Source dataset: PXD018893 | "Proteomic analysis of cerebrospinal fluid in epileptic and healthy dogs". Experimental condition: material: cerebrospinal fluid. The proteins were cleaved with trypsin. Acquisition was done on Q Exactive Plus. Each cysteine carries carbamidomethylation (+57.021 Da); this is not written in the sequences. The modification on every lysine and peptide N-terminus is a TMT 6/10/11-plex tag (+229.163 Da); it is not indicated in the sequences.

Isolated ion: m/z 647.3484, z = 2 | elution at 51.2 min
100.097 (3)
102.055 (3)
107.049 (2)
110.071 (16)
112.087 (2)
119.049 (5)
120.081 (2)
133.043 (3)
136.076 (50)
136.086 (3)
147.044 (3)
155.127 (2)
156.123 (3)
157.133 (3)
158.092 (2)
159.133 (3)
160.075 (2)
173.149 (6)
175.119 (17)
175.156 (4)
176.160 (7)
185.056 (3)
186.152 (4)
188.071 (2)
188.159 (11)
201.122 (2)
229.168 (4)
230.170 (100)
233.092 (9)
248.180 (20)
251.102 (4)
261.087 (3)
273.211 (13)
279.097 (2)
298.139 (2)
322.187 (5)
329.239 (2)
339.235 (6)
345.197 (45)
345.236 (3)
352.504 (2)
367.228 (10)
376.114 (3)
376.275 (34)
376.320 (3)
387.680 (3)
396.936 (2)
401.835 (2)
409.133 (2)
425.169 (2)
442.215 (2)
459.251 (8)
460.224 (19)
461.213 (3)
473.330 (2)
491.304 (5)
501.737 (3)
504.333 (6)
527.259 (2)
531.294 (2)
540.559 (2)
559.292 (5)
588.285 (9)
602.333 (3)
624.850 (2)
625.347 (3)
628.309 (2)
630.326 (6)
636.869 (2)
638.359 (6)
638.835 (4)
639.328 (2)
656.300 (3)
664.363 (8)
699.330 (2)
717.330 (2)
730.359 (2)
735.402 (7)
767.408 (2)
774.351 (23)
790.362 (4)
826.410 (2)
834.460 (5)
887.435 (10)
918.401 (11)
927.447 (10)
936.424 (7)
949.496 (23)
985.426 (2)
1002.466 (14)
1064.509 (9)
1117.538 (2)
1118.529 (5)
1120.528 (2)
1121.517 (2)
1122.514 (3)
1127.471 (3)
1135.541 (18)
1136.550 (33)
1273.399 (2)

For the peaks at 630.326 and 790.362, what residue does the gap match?
The separation is 160.036, consistent with cysteine (C) with carbamidomethylation at residue mass 160.031.

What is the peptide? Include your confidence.
- N[Deamidated]DVACQK, probability 99%

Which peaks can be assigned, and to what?
imm. C(cam)	133.04
whole tag	230.17
b1	345.20
y1	376.28
b2-H2O	442.22
b2	460.22
y2	504.33
a3	531.29
b3	559.29
a4	602.33
b4	630.33
p-NH3 2+	638.84
y3	664.36
y4	735.40
b5	790.36
y6	949.50

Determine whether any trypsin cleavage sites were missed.
Missed sites: 0.

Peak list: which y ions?
y1, y2, y3, y4 and y6.

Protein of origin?
Plasminogen (Q8WMR1), residues 23 to 29 (other genes whose proteins hold it: 1).

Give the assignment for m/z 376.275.
What appears at m/z 376.275 is y1, namely the last residue (K), charge 1+.